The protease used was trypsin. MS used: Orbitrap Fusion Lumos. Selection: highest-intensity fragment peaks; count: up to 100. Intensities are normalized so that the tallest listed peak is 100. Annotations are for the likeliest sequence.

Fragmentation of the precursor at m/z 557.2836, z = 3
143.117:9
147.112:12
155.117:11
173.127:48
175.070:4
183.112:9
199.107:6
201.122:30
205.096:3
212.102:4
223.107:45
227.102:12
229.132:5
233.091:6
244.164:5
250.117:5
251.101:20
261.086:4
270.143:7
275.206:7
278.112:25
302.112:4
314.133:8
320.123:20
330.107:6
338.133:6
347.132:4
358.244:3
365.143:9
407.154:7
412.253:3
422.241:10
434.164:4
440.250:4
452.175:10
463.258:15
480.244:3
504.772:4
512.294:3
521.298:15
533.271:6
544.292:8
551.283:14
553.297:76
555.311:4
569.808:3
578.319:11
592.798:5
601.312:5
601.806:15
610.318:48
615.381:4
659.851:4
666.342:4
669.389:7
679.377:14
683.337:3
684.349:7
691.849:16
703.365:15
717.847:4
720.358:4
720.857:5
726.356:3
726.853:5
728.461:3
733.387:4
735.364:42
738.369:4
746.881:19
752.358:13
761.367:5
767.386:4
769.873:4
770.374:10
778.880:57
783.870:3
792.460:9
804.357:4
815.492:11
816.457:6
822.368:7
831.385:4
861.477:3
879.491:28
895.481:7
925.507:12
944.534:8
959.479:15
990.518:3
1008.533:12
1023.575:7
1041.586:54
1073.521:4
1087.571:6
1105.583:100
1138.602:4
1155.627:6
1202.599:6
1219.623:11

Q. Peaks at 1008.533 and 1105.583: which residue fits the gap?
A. The residue matching the gap of 97.050 is proline (P), residue mass 97.053.

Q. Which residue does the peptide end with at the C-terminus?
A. Lysine, K.

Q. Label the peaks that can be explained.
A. 147.11 = y1, 275.21 = y2, 422.24 = y3, 551.28 = y4, 679.38 = y5, 792.46 = y6, 879.49 = y7, 440.25 = y7²⁺, 1008.53 = y8, 504.77 = y8²⁺, 1105.58 = y9, 553.30 = y9²⁺, 1219.62 = y10, 610.32 = y10²⁺, 691.85 = y11²⁺, 735.36 = y12²⁺, 778.88 = y13²⁺, 201.12 = b2, 358.24 = y3-CH4SO, 533.27 = y4-H2O, 615.38 = y5-CH4SO, 728.46 = y6-CH4SO, 815.49 = y7-CH4SO, 861.48 = y7-H2O, 944.53 = y8-CH4SO, 990.52 = y8-H2O, 1041.59 = y9-CH4SO, 1087.57 = y9-H2O, 521.30 = y9-CH4SO²⁺, 544.29 = y9-H2O²⁺, 1155.63 = y10-CH4SO, 1202.60 = y10-NH3, 578.32 = y10-CH4SO²⁺, 601.31 = y10-H2O²⁺, 601.81 = y10-NH3²⁺, 659.85 = y11-CH4SO²⁺, 683.34 = y11-NH3²⁺, 703.37 = y12-CH4SO²⁺, 726.36 = y12-H2O²⁺, 726.85 = y12-NH3²⁺, 746.88 = y13-CH4SO²⁺, 769.87 = y13-H2O²⁺, 770.37 = y13-NH3²⁺, 183.11 = b2-H2O, 270.14 = b3-H2O, 173.13 = a2, 175.07 = internal SS, 199.11 = internal PE-CO, 212.10 = internal NP, 223.11 = internal SY-CO, 227.10 = internal PE, 233.09 = internal SY-H2O, 250.12 = internal YN-CO, 251.10 = internal SY, 278.11 = internal YN, 314.13 = internal PES, 320.12 = internal SSY-H2O, 338.13 = internal SSY, 347.13 = internal SYN-H2O, 365.14 = internal SYN, 452.18 = internal SSYN, 555.31 = internal PESLK, 684.35 = internal PESLKE

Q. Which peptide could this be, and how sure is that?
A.
1. LSSYNPESLKEM[+15.9949]KK | high

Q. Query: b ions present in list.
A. b2.

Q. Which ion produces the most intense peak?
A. mz=1105.583; ion=y9; description=the last 9 residues (PESLKEMKK), charge 1+

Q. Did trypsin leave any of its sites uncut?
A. 2, after K10 and K13.

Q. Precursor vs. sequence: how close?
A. -6.2 ppm, based on a calculated m/z of 557.2870.